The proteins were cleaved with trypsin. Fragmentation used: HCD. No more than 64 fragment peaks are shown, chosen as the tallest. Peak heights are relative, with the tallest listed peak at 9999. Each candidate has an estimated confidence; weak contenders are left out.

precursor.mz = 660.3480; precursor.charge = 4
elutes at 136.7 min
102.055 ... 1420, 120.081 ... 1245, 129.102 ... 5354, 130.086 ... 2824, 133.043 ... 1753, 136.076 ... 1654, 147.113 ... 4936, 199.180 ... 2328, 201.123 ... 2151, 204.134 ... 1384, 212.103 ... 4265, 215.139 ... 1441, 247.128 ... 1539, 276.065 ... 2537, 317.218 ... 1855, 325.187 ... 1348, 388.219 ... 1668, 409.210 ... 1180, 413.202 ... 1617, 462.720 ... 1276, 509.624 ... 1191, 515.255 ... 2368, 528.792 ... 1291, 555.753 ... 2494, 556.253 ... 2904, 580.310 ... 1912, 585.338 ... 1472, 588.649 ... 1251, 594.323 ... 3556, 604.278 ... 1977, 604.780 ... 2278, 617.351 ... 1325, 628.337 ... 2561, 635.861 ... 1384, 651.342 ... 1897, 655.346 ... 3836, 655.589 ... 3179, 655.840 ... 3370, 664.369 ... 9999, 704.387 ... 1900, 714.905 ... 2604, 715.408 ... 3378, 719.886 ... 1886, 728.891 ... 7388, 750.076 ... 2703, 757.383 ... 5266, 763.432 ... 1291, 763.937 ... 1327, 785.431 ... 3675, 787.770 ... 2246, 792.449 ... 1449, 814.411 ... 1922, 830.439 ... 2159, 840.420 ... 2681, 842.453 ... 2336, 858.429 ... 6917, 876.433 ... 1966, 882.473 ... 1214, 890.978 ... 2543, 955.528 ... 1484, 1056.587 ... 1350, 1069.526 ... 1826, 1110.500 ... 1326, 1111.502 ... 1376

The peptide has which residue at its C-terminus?
K = lysine.

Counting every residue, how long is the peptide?
26 amino acid residues.

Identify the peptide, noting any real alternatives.
GSRVDIETPNLEGTLTGPRLGSPSGK
Match probability: 99%

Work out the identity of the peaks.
{"imm E": 102.055, "y1-H2O": 129.102, "y1-NH3": 130.086, "y1": 147.113, "y2": 204.134, "int. PN": 212.103, "int. TL": 215.139, "int. PNL": 325.187, "y4": 388.219, "b5": 515.255, "y11 2+": 528.792, "y12 2+": 585.338, "y18 3+": 594.323, "b6": 628.337, "y13 2+": 635.861, "y14 2+": 664.369, "y15-H2O 2+": 719.886, "y15 2+": 728.891, "b7": 757.383, "y16 2+": 785.431, "a8": 830.439, "b8-H2O": 840.420, "y17 2+": 842.453, "b8": 858.429, "y18-NH3 2+": 882.473, "y18 2+": 890.978, "y10": 955.528, "y11": 1056.587, "b10": 1069.526}

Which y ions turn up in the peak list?
y1, y2, y4, y10, y11, y12, y13, y14, y15, y16, y17 and y18.

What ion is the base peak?
What appears at m/z 664.369 is y14 2+, namely the last 14 residues (GTLTGPRLGSPSGK), charge 2+.

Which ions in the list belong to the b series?
b5, b6, b7, b8 and b10.